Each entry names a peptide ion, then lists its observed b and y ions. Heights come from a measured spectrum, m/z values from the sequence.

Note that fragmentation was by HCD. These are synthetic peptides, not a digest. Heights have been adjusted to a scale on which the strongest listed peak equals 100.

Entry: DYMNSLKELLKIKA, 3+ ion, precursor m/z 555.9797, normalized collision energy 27
218.150 <5>(y2)  279.098 <22>(b2)  286.710 <1>(y5++)  331.234 <3>(y3)  343.252 <2>(y6++)  407.773 <1>(y7++)  410.138 <3>(b3)  459.329 <4>(y4)
471.821 <2>(y8++)  491.221 <1>(b8++)  528.363 <3>(y9++)  571.879 <9>(y10++)  628.900 <37>(y11++)  694.421 <100>(y12++)  724.895 <2>(b12++)  775.952 <2>(y13++)
788.942 <3>(b13++)  814.540 <2>(y7)  981.435 <3>(b8)  1094.519 <1>(b9)

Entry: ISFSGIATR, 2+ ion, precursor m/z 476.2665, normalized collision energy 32
175.119 <6>(y1)  201.123 <22>(b2)  276.167 <3>(y2)  347.204 <13>(y3)  376.208 <1>(y7++)  460.288 <6>(y4)  492.245 <1>(b5)  517.309 <44>(y5)
604.341 <79>(y6)  751.410 <85>(y7)  838.442 <100>(y8)

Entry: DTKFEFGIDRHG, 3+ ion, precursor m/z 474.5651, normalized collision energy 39
173.092 <17>(b3++)  213.098 <52>(y2)  217.082 <8>(b2)  299.159 <11>(y5++)  327.670 <14>(y6++)  345.177 <8>(b3)  369.199 <60>(y3)  401.204 <23>(y7++)
484.226 <100>(y4)  492.245 <12>(b4)  597.310 <20>(y5)  621.288 <17>(b5)  654.332 <95>(y6)  801.400 <45>(y7)  930.443 <18>(y8)

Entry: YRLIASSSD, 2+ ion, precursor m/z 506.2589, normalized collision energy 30
134.045 <42>(y1)  221.077 <100>(y2)  308.109 <15>(y3)  320.172 <8>(b2)  433.256 <8>(b3)  546.340 <32>(b4)  617.377 <61>(b5)  704.409 <58>(b6)
791.441 <70>(b7)  878.473 <31>(b8)

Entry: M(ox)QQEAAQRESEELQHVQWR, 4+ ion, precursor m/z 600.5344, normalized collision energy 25
175.119 <2>(y1)  276.101 <24>(b2)  361.198 <2>(y2)  363.196 <11>(y5++)  404.160 <9>(b3)  427.225 <4>(y6++)  483.767 <7>(y7++)  489.257 <13>(y3)
532.934 <9>(y12+++)  533.202 <6>(b4)  548.288 <6>(y8++)  575.620 <11>(y13+++)  588.325 <15>(y4)  599.299 <26>(y14+++)  604.604 <11>(b15+++)  612.810 <2>(y9++)
622.978 <39>(y15+++)  637.627 <6>(b16+++)  652.780 <4>(b11++)  656.326 <4>(y10++)  665.993 <67>(y16+++)  708.679 <100>(y17+++)  717.302 <13>(b12++)  720.847 <4>(y11++)
725.384 <13>(y5)  751.365 <13>(y18+++)  837.873 <2>(b14++)  853.443 <4>(y6)

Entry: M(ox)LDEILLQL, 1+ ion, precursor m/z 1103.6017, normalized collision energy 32
260.160 <7>(y2)  261.127 <43>(b2)  373.245 <3>(y3)  376.154 <31>(b3)  505.196 <100>(b4)  618.280 <60>(b5)  731.364 <36>(b6)  844.448 <6>(b7)

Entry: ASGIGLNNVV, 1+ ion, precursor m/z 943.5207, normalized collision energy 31
329.182 <38>(b4)  386.203 <69>(b5)  499.287 <36>(b6)  613.330 <41>(b7)  727.373 <76>(b8)  826.442 <100>(b9)

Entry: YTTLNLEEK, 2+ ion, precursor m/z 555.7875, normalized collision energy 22
147.113 <3>(y1)  265.118 <48>(b2)  276.155 <6>(y2)  366.166 <3>(b3)  405.198 <4>(y3)  423.732 <7>(y7++)  474.256 <4>(y8++)  479.250 <2>(b4)
518.282 <4>(y4)  593.293 <1>(b5)  632.325 <18>(y5)  706.377 <1>(b6)  745.409 <18>(y6)  835.420 <2>(b7)  846.457 <100>(y7)  947.504 <21>(y8)